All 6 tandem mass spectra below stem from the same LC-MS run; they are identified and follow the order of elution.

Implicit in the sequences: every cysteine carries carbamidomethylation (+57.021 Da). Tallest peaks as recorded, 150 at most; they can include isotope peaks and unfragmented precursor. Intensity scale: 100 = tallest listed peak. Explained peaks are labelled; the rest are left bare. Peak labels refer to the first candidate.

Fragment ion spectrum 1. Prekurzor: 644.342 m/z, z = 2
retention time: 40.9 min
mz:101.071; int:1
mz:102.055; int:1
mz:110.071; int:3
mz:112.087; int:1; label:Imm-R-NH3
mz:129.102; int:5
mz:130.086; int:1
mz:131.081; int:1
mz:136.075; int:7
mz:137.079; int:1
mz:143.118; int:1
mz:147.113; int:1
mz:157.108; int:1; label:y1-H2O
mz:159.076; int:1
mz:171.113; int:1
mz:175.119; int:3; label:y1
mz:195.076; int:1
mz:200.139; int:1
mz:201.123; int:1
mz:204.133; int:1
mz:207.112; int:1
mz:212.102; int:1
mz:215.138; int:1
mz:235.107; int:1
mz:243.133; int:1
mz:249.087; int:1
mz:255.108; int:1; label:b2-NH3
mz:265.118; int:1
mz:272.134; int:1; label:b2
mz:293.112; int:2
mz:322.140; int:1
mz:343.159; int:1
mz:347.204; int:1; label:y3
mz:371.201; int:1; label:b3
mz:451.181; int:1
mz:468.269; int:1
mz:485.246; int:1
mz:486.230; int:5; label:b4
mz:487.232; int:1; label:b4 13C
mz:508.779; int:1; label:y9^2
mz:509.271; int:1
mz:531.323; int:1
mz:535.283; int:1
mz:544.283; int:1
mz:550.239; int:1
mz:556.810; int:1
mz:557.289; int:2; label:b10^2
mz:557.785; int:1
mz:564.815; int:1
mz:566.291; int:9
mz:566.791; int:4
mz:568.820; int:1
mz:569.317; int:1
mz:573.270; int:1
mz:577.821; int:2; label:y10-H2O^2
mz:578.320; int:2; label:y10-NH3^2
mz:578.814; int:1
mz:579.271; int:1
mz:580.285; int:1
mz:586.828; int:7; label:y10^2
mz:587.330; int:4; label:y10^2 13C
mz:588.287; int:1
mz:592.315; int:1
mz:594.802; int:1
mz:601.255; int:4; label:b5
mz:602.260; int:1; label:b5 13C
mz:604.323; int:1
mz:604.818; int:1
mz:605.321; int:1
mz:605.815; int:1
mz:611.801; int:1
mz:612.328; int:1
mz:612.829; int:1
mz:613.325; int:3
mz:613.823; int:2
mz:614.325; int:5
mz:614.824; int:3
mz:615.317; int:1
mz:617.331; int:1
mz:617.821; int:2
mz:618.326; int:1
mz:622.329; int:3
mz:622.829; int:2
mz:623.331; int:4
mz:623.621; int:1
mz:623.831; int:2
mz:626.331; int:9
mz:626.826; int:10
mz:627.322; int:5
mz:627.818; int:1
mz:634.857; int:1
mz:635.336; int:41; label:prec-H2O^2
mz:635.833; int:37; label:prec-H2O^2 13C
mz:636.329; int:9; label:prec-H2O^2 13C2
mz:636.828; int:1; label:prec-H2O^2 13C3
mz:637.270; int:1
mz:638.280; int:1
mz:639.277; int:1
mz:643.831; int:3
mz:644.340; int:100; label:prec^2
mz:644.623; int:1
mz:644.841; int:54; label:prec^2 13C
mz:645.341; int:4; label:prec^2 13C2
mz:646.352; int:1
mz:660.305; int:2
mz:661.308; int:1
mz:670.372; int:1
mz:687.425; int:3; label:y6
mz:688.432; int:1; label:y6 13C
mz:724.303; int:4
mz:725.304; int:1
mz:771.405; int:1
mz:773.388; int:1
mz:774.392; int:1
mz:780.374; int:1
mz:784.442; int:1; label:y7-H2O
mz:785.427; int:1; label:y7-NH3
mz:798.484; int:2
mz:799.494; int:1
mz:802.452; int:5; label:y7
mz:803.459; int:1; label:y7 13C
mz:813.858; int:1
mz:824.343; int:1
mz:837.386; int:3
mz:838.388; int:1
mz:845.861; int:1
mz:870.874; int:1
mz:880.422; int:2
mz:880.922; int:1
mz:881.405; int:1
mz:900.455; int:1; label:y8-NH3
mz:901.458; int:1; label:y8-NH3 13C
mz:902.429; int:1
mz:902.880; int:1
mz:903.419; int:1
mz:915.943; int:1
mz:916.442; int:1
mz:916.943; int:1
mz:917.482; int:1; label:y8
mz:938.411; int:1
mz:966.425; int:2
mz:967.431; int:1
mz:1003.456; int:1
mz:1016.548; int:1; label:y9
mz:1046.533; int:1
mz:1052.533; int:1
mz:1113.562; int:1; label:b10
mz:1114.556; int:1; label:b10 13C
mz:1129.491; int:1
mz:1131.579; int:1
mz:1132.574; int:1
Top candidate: DRVDDALRATR (high)
Explained intensity: 66%
Order taken from the database: A6-R8, A9-T10

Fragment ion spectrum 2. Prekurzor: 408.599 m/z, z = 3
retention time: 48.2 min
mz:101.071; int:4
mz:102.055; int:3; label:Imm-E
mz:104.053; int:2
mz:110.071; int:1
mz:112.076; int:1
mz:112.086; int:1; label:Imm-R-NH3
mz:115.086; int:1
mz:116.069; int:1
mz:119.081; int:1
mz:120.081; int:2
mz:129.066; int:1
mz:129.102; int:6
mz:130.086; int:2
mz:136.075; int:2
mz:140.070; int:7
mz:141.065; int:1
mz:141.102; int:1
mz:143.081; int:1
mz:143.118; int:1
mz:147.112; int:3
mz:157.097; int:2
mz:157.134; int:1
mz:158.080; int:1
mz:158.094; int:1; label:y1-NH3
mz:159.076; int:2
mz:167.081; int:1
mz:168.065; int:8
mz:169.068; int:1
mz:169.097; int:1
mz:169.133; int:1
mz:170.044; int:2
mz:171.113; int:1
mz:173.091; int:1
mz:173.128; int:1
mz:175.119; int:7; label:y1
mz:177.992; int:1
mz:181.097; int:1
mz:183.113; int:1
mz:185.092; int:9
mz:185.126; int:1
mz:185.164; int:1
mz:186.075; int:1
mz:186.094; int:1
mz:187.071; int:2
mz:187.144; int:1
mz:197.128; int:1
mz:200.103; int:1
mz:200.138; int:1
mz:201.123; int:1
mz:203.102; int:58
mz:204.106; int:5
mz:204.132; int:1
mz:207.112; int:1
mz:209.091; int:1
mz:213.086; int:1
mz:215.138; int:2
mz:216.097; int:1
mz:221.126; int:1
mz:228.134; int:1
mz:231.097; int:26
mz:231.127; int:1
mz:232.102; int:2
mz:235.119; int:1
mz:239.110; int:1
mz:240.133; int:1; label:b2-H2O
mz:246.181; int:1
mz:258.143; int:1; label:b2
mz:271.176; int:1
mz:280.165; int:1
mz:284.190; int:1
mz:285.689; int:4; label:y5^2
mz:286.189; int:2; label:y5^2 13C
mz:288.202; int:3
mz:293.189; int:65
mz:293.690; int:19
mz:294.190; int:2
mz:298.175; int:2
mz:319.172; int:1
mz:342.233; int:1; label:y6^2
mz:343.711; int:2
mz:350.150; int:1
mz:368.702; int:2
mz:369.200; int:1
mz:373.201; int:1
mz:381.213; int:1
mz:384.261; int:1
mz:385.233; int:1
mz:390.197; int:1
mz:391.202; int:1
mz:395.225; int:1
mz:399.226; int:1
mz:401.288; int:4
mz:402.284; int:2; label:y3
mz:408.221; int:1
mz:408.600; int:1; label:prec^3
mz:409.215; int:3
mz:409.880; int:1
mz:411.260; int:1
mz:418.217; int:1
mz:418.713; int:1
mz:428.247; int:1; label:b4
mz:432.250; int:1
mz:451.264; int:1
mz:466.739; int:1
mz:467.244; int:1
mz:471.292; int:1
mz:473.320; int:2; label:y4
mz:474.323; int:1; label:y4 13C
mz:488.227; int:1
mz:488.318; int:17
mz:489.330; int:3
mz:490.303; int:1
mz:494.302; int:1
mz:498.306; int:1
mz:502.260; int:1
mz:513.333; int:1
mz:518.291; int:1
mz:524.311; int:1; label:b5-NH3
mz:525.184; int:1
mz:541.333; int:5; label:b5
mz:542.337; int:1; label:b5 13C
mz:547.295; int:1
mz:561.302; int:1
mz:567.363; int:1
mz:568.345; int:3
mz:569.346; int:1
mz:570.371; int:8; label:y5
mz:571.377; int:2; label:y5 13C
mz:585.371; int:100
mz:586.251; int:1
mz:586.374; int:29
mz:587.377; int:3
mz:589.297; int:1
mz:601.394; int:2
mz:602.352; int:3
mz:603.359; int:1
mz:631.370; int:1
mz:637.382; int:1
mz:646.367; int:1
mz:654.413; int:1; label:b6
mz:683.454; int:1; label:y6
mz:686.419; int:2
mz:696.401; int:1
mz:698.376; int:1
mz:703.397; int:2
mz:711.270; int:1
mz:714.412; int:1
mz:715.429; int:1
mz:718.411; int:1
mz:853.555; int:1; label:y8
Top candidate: KELGILPAVKR (fairly high)
Explained intensity: 8%
Order taken from the database: K1-E2, V9-K10
Likely also present: TEPSLLR [z=2] - 231.097 = b2, 288.202 = y2, 401.288 = y3, 488.318 = y4, 585.371 = y5, 714.412 = y6

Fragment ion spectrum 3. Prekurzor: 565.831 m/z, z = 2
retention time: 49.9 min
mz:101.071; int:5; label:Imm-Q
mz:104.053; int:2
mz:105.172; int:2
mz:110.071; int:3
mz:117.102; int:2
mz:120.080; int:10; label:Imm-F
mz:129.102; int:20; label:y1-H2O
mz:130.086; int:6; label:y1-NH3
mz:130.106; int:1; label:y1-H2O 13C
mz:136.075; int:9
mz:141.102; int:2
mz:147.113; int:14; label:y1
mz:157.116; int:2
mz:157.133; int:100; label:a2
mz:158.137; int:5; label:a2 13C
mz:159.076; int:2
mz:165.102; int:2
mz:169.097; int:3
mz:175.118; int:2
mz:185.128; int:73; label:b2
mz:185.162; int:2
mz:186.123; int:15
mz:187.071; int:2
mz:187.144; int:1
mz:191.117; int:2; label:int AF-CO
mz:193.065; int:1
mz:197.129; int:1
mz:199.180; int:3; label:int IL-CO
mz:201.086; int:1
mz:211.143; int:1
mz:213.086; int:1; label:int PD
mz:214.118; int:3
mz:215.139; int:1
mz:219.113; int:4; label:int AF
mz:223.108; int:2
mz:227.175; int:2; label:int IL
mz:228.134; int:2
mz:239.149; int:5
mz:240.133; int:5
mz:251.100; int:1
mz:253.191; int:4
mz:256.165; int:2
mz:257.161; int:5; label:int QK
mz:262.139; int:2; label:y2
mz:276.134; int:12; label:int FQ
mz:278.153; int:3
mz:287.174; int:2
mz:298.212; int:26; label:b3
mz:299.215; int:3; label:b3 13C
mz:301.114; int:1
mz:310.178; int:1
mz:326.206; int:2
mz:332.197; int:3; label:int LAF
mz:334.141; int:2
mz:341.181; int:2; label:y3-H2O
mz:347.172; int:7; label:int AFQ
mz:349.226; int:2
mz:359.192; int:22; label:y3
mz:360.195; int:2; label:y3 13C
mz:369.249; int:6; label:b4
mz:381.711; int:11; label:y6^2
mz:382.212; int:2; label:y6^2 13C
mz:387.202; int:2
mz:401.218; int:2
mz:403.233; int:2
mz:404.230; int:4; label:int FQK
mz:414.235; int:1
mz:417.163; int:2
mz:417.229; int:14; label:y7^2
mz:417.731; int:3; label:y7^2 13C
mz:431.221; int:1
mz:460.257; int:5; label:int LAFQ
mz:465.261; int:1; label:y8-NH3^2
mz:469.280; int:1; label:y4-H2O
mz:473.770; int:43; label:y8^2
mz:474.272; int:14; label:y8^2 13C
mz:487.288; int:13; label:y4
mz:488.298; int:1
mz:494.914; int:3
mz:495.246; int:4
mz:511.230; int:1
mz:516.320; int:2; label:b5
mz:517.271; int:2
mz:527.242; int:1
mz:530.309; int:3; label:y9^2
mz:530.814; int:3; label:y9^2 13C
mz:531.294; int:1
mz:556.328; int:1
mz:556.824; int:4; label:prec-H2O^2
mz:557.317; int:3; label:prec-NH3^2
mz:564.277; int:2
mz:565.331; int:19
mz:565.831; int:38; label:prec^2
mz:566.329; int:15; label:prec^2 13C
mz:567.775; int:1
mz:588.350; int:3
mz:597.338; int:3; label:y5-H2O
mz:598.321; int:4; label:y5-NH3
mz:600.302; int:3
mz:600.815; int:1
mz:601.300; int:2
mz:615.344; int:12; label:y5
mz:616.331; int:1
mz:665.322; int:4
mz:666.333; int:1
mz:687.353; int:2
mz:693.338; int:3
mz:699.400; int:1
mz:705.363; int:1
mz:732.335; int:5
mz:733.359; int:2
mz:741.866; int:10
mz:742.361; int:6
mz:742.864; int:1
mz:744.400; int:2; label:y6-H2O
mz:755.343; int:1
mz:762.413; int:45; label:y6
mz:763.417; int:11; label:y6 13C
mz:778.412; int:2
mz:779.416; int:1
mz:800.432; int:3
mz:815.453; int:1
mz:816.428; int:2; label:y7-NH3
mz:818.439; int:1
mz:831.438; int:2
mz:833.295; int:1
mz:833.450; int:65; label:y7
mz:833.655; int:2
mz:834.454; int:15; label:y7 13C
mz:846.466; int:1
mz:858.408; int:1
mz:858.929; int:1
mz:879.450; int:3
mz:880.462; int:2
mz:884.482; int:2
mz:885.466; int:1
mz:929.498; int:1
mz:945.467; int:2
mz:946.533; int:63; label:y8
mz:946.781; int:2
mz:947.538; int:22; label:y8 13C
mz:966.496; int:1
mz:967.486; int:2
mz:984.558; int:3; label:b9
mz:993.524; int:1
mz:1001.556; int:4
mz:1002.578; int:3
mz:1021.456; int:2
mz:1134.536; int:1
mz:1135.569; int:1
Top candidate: AILAFQKPDK (high)
Explained intensity: 77%
Order taken from the database: none
Likely also present: KGIDTLANAVK [z=2] - 186.123 = b2, 414.235 = b4, 699.400 = b7, 884.482 = b9, 1001.556 = y10

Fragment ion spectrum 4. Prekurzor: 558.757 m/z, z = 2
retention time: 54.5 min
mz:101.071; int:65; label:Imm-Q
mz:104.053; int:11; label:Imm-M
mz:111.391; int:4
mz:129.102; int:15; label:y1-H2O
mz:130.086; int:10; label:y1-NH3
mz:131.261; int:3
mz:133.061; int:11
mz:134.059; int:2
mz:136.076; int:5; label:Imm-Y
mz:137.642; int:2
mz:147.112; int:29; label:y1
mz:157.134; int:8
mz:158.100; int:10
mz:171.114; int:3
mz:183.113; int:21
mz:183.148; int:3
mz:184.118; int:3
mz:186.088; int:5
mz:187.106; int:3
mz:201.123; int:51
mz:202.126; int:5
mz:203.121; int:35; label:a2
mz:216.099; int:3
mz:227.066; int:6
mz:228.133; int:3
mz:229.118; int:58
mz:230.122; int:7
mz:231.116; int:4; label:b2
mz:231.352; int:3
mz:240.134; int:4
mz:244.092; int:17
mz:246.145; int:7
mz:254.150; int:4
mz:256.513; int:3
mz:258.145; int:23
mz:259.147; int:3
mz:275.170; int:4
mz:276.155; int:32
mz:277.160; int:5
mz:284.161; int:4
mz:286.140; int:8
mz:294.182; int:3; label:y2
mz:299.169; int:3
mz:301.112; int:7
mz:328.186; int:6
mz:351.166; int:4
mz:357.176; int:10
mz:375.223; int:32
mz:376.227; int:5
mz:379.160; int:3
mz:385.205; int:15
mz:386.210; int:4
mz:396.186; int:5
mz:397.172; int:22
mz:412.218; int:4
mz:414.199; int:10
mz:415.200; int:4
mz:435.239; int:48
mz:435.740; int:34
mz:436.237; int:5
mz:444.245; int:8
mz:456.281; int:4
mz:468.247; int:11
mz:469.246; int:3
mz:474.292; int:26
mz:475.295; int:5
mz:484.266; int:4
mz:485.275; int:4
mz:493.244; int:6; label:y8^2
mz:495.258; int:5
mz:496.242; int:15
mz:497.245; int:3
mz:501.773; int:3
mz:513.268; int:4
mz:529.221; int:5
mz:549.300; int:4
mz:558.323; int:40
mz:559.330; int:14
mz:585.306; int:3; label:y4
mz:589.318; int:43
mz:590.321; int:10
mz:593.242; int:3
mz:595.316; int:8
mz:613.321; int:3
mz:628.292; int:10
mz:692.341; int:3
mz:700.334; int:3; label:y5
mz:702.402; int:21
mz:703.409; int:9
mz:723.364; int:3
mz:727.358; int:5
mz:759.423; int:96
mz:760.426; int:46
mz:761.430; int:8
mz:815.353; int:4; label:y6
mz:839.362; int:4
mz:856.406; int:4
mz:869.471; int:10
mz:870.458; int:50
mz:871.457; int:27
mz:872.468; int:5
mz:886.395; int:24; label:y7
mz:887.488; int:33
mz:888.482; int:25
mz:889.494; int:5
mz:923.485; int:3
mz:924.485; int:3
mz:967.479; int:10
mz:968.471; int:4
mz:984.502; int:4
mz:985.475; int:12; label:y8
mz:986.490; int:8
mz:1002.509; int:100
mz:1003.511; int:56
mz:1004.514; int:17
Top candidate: MVADDYQFK (fairly high)
Explained intensity: 15%
Order taken from the database: Y6-Q7
Likely also present: IDQGIDVVEK [z=2] - 229.118 = b2, 276.155 = y2, 357.176 = b3, 375.223 = y3, 414.199 = b4, 474.292 = y4, 589.318 = y5, 702.402 = y6, 759.423 = y7, 887.488 = y8, 1002.509 = y9

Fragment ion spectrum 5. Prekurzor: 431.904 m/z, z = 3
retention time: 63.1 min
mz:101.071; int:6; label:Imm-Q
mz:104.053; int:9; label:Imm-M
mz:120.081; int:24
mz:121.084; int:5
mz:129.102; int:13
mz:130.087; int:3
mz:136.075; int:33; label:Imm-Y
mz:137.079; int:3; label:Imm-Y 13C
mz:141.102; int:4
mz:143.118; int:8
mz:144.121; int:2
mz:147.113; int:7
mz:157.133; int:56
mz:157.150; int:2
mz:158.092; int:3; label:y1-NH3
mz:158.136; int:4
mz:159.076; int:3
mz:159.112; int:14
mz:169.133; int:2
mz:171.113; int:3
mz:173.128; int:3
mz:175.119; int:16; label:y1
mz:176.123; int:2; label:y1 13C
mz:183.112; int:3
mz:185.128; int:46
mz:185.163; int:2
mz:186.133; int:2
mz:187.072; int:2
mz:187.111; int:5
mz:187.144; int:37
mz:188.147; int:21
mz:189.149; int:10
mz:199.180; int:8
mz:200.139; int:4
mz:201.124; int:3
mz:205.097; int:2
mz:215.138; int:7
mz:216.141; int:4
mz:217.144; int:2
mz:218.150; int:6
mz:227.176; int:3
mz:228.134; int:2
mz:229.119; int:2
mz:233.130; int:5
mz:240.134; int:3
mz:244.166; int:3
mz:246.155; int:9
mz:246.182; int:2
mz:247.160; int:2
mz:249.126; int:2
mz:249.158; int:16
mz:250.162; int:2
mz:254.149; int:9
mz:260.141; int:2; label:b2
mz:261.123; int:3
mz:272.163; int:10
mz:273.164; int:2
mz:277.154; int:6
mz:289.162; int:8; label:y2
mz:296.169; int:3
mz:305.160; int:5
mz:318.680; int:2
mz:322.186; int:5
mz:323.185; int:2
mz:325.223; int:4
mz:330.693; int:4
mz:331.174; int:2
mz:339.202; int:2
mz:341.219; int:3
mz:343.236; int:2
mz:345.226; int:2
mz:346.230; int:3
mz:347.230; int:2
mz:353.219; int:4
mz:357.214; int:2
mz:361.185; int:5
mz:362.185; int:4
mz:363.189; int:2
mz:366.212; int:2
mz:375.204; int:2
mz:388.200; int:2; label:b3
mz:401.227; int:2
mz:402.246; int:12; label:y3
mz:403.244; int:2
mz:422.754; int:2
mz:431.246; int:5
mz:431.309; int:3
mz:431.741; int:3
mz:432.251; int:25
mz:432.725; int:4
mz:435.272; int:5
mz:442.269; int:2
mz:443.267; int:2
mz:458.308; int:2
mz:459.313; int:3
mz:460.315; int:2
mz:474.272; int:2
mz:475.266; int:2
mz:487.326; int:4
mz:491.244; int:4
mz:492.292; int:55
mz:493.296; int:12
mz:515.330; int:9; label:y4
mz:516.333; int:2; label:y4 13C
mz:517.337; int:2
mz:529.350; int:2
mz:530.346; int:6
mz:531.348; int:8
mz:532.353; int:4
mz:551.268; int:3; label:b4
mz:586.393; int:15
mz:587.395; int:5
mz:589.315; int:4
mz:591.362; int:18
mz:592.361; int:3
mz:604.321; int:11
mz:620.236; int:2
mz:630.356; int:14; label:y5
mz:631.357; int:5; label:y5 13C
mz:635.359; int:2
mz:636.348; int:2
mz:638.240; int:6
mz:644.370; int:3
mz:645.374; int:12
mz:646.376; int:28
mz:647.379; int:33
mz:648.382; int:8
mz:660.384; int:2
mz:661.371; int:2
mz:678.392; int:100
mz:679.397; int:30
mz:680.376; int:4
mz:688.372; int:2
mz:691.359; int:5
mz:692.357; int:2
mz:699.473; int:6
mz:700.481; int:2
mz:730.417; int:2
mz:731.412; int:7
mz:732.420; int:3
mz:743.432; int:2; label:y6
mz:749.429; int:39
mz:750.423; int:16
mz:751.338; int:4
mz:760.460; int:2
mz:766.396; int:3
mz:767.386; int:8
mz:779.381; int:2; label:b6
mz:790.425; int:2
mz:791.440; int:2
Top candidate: MKQYLDLLNR (fairly high)
Explained intensity: 12%
Order taken from the database: M1-K2

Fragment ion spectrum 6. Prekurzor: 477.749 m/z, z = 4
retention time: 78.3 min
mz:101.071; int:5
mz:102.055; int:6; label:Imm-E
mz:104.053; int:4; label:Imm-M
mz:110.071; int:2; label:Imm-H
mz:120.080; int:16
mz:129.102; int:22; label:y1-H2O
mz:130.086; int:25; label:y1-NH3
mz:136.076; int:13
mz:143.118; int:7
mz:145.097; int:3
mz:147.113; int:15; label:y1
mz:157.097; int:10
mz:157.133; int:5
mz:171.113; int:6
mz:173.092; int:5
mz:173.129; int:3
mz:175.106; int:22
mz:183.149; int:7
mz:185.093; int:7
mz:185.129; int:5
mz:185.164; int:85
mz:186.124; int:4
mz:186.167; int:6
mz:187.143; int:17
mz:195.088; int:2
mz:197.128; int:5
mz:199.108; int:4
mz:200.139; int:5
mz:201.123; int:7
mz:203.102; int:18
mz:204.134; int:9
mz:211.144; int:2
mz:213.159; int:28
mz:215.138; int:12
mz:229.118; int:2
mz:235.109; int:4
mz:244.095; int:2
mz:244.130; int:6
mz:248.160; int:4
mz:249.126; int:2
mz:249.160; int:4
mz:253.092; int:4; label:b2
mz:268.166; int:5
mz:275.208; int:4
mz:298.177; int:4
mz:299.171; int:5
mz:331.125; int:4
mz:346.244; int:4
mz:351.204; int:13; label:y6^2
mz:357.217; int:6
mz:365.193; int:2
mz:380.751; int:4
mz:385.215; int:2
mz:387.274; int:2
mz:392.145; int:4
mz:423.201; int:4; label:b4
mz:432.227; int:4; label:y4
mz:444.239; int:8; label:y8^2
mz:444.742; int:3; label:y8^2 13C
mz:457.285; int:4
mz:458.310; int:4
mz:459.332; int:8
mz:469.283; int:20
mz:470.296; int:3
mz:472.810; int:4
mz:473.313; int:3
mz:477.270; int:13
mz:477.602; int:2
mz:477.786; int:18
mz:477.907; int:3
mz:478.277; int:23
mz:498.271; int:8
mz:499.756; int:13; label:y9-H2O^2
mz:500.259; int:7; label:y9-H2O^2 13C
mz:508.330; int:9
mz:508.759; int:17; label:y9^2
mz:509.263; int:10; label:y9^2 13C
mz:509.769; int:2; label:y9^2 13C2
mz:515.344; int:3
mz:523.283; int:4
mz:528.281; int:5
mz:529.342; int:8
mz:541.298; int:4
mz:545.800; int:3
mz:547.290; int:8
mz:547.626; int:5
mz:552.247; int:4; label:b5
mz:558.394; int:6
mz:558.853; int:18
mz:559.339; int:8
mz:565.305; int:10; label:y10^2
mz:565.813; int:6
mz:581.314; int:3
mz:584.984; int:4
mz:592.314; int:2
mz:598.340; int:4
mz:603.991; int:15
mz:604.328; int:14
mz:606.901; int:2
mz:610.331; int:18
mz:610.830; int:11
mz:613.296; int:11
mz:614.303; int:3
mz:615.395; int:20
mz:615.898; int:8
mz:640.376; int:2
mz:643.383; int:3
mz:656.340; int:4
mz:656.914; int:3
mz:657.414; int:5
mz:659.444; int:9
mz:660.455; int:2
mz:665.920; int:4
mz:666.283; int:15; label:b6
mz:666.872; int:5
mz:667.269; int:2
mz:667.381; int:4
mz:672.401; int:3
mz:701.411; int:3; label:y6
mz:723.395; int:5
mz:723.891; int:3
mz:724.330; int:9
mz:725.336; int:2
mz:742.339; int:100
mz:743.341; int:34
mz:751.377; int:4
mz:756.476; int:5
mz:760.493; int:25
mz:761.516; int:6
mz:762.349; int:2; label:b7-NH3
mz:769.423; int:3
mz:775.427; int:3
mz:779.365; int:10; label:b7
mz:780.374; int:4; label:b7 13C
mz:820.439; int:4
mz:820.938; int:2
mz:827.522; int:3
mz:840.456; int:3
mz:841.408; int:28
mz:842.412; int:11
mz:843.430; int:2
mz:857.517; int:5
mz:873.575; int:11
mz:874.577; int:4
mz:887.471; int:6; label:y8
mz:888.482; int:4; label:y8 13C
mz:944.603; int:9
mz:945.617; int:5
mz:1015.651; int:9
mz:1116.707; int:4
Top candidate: DHGLENLIEGELRPGMK (fairly high)
Explained intensity: 17%
Order taken from the database: D1-H2, G3-L4, G10-E11, L12-R13, P14-M16
Likely also present: TTLTAAITTVLAKK [z=3] - 203.102 = b2, 275.208 = y2, 346.244 = y3, 558.394 = y5, 659.444 = y6, 760.493 = y7, 873.575 = y8, 1015.651 = y10

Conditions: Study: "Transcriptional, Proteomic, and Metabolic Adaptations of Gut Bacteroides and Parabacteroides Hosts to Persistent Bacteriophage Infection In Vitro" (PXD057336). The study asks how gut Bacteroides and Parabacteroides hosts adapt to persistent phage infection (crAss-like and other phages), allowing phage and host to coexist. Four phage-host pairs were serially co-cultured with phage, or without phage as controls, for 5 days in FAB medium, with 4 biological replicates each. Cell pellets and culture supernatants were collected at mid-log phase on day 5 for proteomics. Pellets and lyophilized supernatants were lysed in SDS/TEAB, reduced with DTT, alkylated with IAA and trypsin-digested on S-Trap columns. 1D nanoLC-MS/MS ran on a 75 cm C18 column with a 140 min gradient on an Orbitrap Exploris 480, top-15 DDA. Cleavage enzyme: trypsin. Acquisition: HCD on Orbitrap Exploris 480.